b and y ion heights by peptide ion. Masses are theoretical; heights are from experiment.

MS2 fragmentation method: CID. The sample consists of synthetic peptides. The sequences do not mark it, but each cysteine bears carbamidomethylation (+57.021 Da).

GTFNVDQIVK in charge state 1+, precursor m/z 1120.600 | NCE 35
875.426 [999] b8
487.324 [649] y4
974.494 [618] b9
602.351 [536] y5
519.256 [330] b5
762.342 [299] b7
815.462 [278] y7
962.531 [258] y8
701.419 [216] y6
634.283 [124] b6
1063.578 [51] y9
359.265 [41] y3
420.188 [41] b4

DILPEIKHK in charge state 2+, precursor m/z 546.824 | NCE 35
489.311 [999] y8(2+)
751.446 [943] y6
432.769 [561] y7(2+)
525.351 [539] y4
376.227 [348] y6(2+)
229.118 [326] b2
473.771 [191] b8(2+)
864.530 [157] y7
342.202 [135] b3
681.382 [135] b6
284.172 [123] y2
946.536 [112] b8
439.255 [101] b4
654.393 [56] y5
327.700 [45] y5(2+)
412.267 [45] y3
568.298 [45] b5
263.179 [34] y4(2+)
405.242 [34] b7(2+)
809.477 [22] b7

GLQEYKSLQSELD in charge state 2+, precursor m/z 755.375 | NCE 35
688.856 [999] b12(2+)
1047.547 [450] b9
632.314 [420] b11(2+)
919.473 [280] y8
591.262 [270] y5
1263.622 [270] b11
463.203 [120] y4
670.322 [120] y11(2+)
719.372 [120] b6
791.378 [90] y7
1082.536 [90] y9
247.129 [80] y2
1134.579 [70] b10
1211.579 [60] y10
704.346 [50] y6
428.214 [40] b4
726.864 [40] y12(2+)
806.404 [40] b7
524.277 [30] b9(2+)
567.793 [30] b10(2+)
299.171 [20] b3
376.171 [20] y3
606.293 [20] y10(2+)
541.772 [10] y9(2+)

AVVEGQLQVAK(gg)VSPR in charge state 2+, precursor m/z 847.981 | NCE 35
771.447 [999] y6
359.204 [779] y3
998.574 [759] y8
700.410 [679] y5
870.516 [549] y7
1336.758 [539] b12
458.272 [500] y4
825.446 [470] b8
924.515 [460] b9
762.928 [430] y13(2+)
1111.658 [400] y9
995.552 [370] b10
697.388 [250] b7
1296.738 [230] y11
1237.690 [210] b11
1423.790 [210] b13
272.172 [160] y2
648.873 [160] y11(2+)
584.304 [150] b6
713.394 [150] y12(2+)
812.462 [150] y14(2+)
556.333 [80] y9(2+)
1239.717 [80] y10
1425.781 [80] y12
668.883 [70] b12(2+)
399.224 [60] b4
456.245 [50] b5
620.362 [50] y10(2+)
760.925 [40] b14(2+)
499.791 [30] y8(2+)
619.349 [20] b11(2+)
712.399 [20] b13(2+)
1524.849 [20] y13
270.181 [10] b3
1520.843 [10] b14

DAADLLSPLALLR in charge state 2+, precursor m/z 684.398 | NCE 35
769.493 [999] y7
599.304 [649] b6
882.577 [549] y8
486.219 [330] b5
995.661 [110] y9
373.135 [90] b4
472.324 [70] y4
967.509 [70] b10
1080.594 [70] b11
1193.678 [70] b12
401.287 [60] y3
555.848 [50] y10(2+)
585.408 [50] y5
591.366 [50] y11(2+)
626.885 [50] y12(2+)
258.108 [40] b3
288.203 [40] y2
1110.688 [40] y10
896.472 [30] b9

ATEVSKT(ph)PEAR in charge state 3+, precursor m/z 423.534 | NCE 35
548.755 [999] y9(2+)
484.234 [549] y8(2+)
434.700 [450] y7(2+)
391.184 [230] y6(2+)
173.092 [120] b2
401.203 [90] b4
472.251 [70] y4
302.135 [50] b3
236.629 [40] y4(2+)
246.156 [30] y2
399.176 [30] b7(2+)
512.223 [20] b9(2+)
599.279 [20] y10(2+)
375.199 [10] y3
488.235 [10] b5

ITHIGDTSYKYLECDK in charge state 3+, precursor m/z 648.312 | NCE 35
739.827 [999] y12(2+)
637.330 [970] b6
796.369 [828] y13(2+)
864.898 [828] y14(2+)
898.912 [457] b15(2+)
827.360 [342] y6
653.803 [200] y10(2+)
352.198 [171] b3
640.320 [143] b11(2+)
915.422 [143] y15(2+)
422.170 [114] y3
465.282 [114] b4
551.213 [114] y4
664.297 [114] y5
276.110 [86] y4(2+)
559.763 [86] y8(2+)
761.383 [86] b13(2+)
478.231 [57] y7(2+)
603.279 [57] y9(2+)
696.862 [57] b12(2+)
711.316 [57] y11(2+)
825.410 [57] b8
955.455 [57] y7
988.473 [57] b9
262.140 [29] y2
558.788 [29] b10(2+)

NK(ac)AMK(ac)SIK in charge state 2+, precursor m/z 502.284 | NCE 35
719.412 [999] y6
285.156 [559] b2
648.375 [270] y5
356.193 [240] b3
445.262 [170] y7(2+)
347.229 [90] y3
517.334 [90] y4
487.233 [80] b4
260.197 [60] y2
657.339 [50] b5
857.455 [50] b7
372.689 [30] b6(2+)
429.231 [30] b7(2+)
147.113 [20] y1
744.371 [20] b6
889.518 [20] y7
244.120 [10] b4(2+)

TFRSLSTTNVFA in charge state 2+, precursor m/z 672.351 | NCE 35
554.293 [999] b10(2+)
1107.579 [759] b10
627.828 [470] b11(2+)
605.341 [320] b5
237.123 [200] y2
1008.511 [120] b9
894.468 [80] b8
504.759 [70] b9(2+)
692.373 [70] b6
739.362 [60] y7
793.420 [60] b7
652.330 [40] y6
551.282 [30] y5
336.192 [20] y3
405.224 [20] b3
450.235 [20] y4
492.257 [20] b4
852.446 [20] y8
939.478 [20] y9
621.828 [10] y11(2+)

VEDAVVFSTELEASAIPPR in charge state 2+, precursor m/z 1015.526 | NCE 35
1661.827 [999] b16
369.224 [559] y3
640.378 [90] y6
1390.674 [70] b13
711.415 [60] y7
840.457 [60] y8
1548.743 [60] b15
482.309 [50] y4
901.470 [50] y17(2+)
953.541 [50] y9
1270.664 [50] y12
613.319 [40] b6
965.991 [40] y18(2+)
1477.706 [40] b14
553.346 [30] y5
760.388 [30] b7
847.420 [30] b8
1183.632 [30] y11
1190.594 [30] b11
1319.637 [30] b12
1417.732 [30] y13
758.904 [20] y14(2+)
808.438 [20] y15(2+)
948.467 [20] b9
1077.510 [20] b10
1082.584 [20] y10
1516.801 [20] y14
514.251 [10] b5
709.370 [10] y13(2+)